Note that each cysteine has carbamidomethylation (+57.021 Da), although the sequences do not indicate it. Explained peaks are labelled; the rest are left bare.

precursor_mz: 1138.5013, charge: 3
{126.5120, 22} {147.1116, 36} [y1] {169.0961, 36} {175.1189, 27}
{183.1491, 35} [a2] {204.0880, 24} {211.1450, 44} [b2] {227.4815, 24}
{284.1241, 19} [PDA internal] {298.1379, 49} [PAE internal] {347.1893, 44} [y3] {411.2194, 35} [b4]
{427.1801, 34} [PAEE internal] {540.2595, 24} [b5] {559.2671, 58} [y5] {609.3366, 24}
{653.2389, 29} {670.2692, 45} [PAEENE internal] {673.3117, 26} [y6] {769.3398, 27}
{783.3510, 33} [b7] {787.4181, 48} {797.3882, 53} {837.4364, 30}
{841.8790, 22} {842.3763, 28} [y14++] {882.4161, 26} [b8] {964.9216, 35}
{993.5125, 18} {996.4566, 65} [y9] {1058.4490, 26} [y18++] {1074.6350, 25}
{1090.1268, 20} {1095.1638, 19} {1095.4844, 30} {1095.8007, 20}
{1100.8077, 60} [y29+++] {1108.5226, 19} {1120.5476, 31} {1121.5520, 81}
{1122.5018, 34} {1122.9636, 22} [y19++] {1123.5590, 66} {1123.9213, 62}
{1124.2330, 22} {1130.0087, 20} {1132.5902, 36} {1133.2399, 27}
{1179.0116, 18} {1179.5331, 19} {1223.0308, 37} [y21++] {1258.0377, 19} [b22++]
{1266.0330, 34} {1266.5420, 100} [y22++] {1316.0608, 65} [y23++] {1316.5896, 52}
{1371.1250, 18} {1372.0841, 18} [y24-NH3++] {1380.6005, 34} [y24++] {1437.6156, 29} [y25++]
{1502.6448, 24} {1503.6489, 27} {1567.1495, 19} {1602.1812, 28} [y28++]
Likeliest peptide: IPAEENEVSSLEADMDCQN(+0.98)QRPPENPDAEK [60%]; IPAEENEVSSLEADMDCQ(+0.98)NQRPPENPDAEK [15%]; IPAEENEVSSLEADMDCQNQ(+0.98)RPPENPDAEK [15%]
The peaks do not settle the modification site.
Protein: Heat shock protein 105 kDa (HSPH1, Q0IIM3); Protein's organism: Bos taurus; Precursor neutral mass: 3412.482 Da

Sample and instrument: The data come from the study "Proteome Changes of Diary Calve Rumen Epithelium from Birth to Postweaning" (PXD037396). The sample derives from Bos taurus. Recorded for this sample: strain: Holstein; material: rumen epithelium. The proteins underwent trypsin digestion. MS2 spectra: HCD, acquired on Q Exactive HF.